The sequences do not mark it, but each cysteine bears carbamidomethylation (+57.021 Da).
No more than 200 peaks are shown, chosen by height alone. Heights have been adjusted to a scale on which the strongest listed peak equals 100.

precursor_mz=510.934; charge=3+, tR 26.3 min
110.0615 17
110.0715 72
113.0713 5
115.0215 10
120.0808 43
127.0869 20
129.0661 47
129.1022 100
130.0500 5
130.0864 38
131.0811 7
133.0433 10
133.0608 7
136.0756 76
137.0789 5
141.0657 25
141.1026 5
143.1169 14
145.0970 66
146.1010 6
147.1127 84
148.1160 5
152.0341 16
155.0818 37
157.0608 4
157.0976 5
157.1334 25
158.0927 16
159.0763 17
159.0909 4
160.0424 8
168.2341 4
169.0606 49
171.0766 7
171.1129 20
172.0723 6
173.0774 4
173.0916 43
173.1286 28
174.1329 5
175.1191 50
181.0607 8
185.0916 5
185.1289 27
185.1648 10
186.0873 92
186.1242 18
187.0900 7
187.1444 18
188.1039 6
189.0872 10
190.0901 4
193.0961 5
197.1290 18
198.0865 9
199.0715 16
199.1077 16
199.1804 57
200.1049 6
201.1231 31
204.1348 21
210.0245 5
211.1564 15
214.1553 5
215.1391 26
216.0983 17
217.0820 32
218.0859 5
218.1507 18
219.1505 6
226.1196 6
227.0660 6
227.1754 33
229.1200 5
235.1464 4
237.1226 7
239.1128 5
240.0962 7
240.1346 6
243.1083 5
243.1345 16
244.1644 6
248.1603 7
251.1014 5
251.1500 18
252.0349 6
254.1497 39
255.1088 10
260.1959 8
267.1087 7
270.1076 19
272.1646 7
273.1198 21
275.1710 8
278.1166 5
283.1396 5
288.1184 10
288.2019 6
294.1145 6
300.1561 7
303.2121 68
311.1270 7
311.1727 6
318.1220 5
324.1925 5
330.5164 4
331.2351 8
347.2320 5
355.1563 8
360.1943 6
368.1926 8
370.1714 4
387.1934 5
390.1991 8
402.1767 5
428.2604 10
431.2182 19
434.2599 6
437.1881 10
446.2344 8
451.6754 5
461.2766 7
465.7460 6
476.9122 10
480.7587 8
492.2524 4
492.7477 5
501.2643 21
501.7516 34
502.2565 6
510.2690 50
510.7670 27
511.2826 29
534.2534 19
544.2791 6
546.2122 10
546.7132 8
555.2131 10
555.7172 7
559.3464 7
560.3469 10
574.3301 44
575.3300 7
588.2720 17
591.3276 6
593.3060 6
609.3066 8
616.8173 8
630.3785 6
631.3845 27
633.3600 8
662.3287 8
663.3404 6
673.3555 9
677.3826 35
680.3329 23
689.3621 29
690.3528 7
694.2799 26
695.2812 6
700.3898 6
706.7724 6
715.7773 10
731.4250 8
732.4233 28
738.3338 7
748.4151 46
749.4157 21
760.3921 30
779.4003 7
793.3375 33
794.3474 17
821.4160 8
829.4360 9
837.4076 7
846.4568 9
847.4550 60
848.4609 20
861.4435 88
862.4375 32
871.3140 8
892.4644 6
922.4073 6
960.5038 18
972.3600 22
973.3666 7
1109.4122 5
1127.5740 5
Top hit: GQLGNTVTADGVDKR
Certainty: 0.99
Mods: none; Molecular formula: C62H107N21O24; Monoisotopic mass: 1529.7798 Da; Explained intensity: 19%; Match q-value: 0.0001
Interpreted peaks: a2 158.0927; b2-NH3 169.0606; y1 175.1191; b2 186.0873; b2 13C 187.0900; internal-GNT-H2O 255.1088; internal-TAD-H2O 270.1076; internal-GNT 273.1198; internal-TAD 288.1184; y2 303.2121; y8^2+ 431.2182; y9^2+ 480.7587; y5 574.3301; y5 13C 575.3300; y12^2+ 616.8173; y13^2+ 673.3555; y6 689.3621; y7 760.3921; y8 861.4435; y9 960.5038

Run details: Cleavage enzyme: trypsin. Tandem mass spectra were obtained on Q Exactive HF.